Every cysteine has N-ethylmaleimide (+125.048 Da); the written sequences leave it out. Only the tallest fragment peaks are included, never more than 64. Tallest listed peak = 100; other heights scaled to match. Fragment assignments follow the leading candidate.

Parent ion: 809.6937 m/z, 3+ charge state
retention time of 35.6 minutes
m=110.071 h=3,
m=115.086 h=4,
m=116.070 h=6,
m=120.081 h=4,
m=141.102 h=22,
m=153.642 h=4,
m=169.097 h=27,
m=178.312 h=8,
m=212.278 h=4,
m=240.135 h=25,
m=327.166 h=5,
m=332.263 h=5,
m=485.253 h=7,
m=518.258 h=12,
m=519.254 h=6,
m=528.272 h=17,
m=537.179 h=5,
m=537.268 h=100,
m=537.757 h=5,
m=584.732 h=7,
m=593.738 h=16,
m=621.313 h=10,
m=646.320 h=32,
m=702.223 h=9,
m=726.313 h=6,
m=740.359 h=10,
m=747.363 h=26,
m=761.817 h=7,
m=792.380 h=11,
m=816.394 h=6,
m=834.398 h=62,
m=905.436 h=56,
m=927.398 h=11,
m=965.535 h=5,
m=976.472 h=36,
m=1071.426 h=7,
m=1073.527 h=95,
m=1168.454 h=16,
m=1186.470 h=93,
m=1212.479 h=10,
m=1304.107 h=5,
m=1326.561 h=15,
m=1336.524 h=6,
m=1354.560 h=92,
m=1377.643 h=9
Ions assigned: 518.258 (y6); 646.320 (y8); 747.363 (y9); 834.398 (y10); 905.436 (y11); 976.472 (y12); 1073.527 (y13); 537.268 (y13(2+)); 621.313 (y15(2+)); 485.253 (b4); 927.398 (b8); 1186.470 (b11); 593.738 (b11(2+)); 1354.560 (b13); 726.313 (b14(2+)); 816.394 (y10-H2O); 1168.454 (b11-H2O); 584.732 (b11-H2O(2+)); 1326.561 (a13); 141.102 (internal PA-CO); 169.097 (internal PA); 240.135 (internal APA); 327.166 (internal PAAS); 110.071 (immonium H); 120.081 (immonium F)
Assignment: LFSHPDDDGSDPAPAASTGAGGGAEK
Estimated confidence: 90%
Modifications: none; Calculated monoisotopic mass: 2426.0622 Da; Error: -1.2 ppm; From protein: Ubiquitin carboxyl-terminal hydrolase (FGENESH: predicted gene_7.236, A0A0K3CHM8); Measured neutral mass: 2426.059 Da; Cleavage: one end was not made by the enzyme; Order not fixed by the main ion series: L1-H4, P5-D8, G9-D11, P12-A13, G19-A20, G21-K26

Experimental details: The study's record names Yarrowia lipolytica and Rhodotorula toruloides. Experimental condition: strain: IFO0880; material: cells; method: label-free data-dependent acquisition, Orbitrap Fusion Lumos. Proteins were cut into peptides with trypsin. Fragmentation: HCD.